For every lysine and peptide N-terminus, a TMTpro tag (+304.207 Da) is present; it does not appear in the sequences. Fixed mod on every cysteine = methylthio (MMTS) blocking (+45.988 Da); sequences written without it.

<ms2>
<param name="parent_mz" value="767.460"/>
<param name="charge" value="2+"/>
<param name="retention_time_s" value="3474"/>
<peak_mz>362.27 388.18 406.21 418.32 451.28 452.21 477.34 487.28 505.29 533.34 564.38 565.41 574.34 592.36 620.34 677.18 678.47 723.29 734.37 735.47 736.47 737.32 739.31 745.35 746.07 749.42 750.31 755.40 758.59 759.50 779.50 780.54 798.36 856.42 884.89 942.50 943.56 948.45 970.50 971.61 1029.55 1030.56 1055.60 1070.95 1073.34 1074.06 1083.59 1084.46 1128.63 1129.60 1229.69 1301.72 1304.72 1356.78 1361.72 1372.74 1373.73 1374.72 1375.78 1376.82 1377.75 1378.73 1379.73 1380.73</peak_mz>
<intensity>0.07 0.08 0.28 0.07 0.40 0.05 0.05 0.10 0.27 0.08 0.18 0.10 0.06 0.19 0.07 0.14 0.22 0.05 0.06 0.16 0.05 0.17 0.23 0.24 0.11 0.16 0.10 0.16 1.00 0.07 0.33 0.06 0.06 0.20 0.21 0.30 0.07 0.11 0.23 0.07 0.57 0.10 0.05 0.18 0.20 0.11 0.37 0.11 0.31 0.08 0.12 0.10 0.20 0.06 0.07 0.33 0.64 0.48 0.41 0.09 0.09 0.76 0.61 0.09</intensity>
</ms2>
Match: TVSYTNLK, probability 99%
Modified residues: only the fixed ones
Formula: C57[13C]14H118N12[15N]4O20
Monoisotopic mass: 1532.9059 Da
Matched intensity: 47%
Cleavages seen: 7 of 7
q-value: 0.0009
From protein: Discoidin domain-containing receptor 2 (DDR2, Q16832)
Location: 681-688
Organism: Homo sapiens
Stretches of unproven order: none
Assigned peaks: 406.21 = b1; 451.28 = y1; 452.21 = y1 M+1; 477.34 = a2; 487.28 = b2-H2O; 505.29 = b2; 564.38 = y2 or a3; 574.34 = b3-H2O; 592.36 = b3; 678.47 = y3; 737.32 = b4-H2O; 755.40 = b4; 758.59 = parent-H2O++; 779.50 = y4; 780.54 = y4 M+1; 856.42 = b5; 942.50 = y5; 943.56 = y5 M+1; 970.50 = b6; 971.61 = b6 M+1; 1029.55 = y6; 1030.56 = y6 M+1; 1055.60 = a7; 1083.59 = b7; 1084.46 = b7 M+1; 1128.63 = y7; 1129.60 = y7 M+1

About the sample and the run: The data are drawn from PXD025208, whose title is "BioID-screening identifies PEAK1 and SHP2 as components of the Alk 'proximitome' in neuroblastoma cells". Sample from Homo sapiens. Experimental condition: strain: neuroblastoma cell line expressing inducible ALK-BirA*; material: cells; extract: streptavidin pull-down of biotinylated proteins. Proteins were subjected to digestion with trypsin. Acquisition details: instrument Orbitrap Fusion Lumos, fragmentation CID. MS2 resolution: low (0.5 m/z tolerance).